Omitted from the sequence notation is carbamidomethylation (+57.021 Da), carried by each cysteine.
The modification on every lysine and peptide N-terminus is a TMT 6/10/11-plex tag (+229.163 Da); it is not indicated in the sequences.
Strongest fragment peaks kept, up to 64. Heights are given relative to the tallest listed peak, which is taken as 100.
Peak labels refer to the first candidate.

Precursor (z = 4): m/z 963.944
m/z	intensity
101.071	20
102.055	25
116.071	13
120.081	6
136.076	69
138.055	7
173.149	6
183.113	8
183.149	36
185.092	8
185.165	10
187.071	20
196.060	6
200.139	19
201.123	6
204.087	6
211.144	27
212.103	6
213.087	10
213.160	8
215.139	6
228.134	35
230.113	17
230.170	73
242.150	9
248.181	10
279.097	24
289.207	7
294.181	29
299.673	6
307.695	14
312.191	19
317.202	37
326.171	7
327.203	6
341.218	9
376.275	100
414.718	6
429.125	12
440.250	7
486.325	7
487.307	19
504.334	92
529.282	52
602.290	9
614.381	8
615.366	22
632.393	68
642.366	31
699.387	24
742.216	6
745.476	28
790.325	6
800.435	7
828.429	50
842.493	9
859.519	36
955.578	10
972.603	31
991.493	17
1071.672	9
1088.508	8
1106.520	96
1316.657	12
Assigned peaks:
376.275 → y1 +K
504.334 → y2 +Q
632.393 → y3 +Q
745.476 → y4 +L
859.519 → y5 +N
972.603 → y6 +L
1071.672 → y7 +V
317.202 → b1 +S
529.282 → b3 +PD
642.366 → b4 +L
699.387 → b5 +G
828.429 → b6 +E
991.493 → b7 +Y
1106.520 → b8 +D
1316.657 → b10 +PL
486.325 → y2-18
487.307 → y2-17
614.381 → y3-18
615.366 → y3-17
842.493 → y5-17
955.578 → y6-17
1088.508 → b8-18
289.207 → a1
800.435 → a6
183.149 → internal-PL-28
185.092 → internal-PD-28
185.165 → internal-LV-28
187.071 → internal-GE
200.139 → internal-LN-28
211.144 → internal-PL
212.103 → internal-TQ-18
213.087 → internal-PD
213.160 → internal-LV
215.139 → internal-LT
228.134 → internal-LN
230.113 → internal-TQ
242.150 → internal-LQ
279.097 → internal-YD
294.181 → internal-PLT-18
312.191 → internal-PLT
326.171 → internal-PDL
327.203 → internal-VLN
341.218 → internal-LNL
440.250 → internal-PLTQ
101.071 → imm Q
102.055 → imm E
136.076 → imm Y
230.170 → tag ion
Sequence: SPDLGEYDPLTQADS[+79.9663]DES[+79.9663]EDDLVLNLQQK (confidence 0.40); alternatively SPDLGEYDPLT[+79.9663]QADS[+79.9663]DESEDDLVLNLQQK (confidence 0.30); alternatively SPDLGEYDPLT[+79.9663]QADSDES[+79.9663]EDDLVLNLQQK (confidence 0.30)
Protein's organism: Mus musculus

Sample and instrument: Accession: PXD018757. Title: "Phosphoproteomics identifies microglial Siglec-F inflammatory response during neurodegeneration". In terms of species, the sample is from Mus musculus. Phosphoproteomics of mouse models of neurodegeneration (CK-p25, 5XFAD, Tau P301S) in hippocampus and cortex, compared with wild-type or control mice. TMT-multiplexed peptides were enriched for phosphotyrosine, MAPK/CDK substrate motifs or global phosphopeptides. Protein cleavage by trypsin. Fragmentation | HCD.